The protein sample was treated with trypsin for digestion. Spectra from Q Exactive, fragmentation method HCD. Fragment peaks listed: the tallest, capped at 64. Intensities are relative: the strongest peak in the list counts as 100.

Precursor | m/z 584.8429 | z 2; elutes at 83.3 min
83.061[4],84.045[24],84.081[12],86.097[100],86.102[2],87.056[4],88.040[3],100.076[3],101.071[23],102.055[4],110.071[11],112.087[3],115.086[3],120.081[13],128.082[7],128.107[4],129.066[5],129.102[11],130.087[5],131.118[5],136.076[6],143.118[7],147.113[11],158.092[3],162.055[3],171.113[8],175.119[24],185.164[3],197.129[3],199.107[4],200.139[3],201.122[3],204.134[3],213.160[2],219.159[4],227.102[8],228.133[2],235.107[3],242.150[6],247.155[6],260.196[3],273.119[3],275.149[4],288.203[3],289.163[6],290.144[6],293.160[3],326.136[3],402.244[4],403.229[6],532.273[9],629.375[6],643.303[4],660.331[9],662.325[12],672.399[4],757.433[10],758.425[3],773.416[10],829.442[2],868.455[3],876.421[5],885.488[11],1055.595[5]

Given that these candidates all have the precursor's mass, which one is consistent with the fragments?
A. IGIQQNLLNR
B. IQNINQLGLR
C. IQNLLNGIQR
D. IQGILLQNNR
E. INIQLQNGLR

Candidate A: IGIQQNLLNR. Matched b and y fragment ions: 8 for A, 4 for B, 3 for C, 5 for D and 4 for E.

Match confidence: almost certain
Marked peaks: 175.119 = y_1; 289.163 = y_2; 402.244 = y_3; 629.375 = y_5; 757.433 = y_6; 885.488 = y_7; 1055.595 = y_9; 171.113 = b_2; 158.092 = y_1-NH3; 868.455 = y_7-NH3; 143.118 = a_2; 84.045 = Q-NH3 immonium; 86.097 = L/I immonium; 87.056 = N immonium; 101.071 = Q immonium; 112.087 = R-NH3 immonium